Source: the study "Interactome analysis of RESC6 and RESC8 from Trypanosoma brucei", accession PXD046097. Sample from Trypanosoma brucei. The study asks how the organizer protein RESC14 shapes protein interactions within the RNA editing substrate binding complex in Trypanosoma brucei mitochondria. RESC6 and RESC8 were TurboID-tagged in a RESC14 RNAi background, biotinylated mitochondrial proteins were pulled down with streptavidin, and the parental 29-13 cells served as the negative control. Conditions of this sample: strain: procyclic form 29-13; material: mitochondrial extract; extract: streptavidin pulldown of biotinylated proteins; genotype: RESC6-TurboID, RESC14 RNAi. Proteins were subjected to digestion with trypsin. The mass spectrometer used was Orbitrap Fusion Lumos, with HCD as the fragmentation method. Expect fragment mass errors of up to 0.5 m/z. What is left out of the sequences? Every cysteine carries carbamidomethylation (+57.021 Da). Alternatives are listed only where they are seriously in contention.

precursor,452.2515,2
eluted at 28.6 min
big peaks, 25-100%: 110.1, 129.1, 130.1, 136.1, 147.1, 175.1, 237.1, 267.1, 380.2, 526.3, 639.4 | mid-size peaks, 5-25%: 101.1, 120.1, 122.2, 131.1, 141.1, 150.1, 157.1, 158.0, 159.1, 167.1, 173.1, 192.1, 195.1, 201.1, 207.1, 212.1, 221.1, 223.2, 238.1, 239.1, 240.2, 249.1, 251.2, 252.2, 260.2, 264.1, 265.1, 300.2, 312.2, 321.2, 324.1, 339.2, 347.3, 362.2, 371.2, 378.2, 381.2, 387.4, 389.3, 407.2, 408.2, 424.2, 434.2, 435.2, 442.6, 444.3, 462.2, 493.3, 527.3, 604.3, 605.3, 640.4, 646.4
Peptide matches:
1. TYLHELK	0.99
Modifications: none
Calculated monoisotopic mass: 902.4862 Da
Mass error: +2.5 ppm
Matched intensity: 38%
Bond coverage: 5 of 6
Organism: Trypanosoma brucei
Fragment ions:
- y1, 147.1
- y2, 260.2
- y3, 389.3
- y4, 526.3
- y5, 639.4
- b2, 265.1
- b3, 378.2
- y1-H2O, 129.1
- y3-H2O, 371.2
- a2, 237.1
- imm. H, 110.1
- imm. Y, 136.1
- y4 13C, 527.3
- y5 13C, 640.4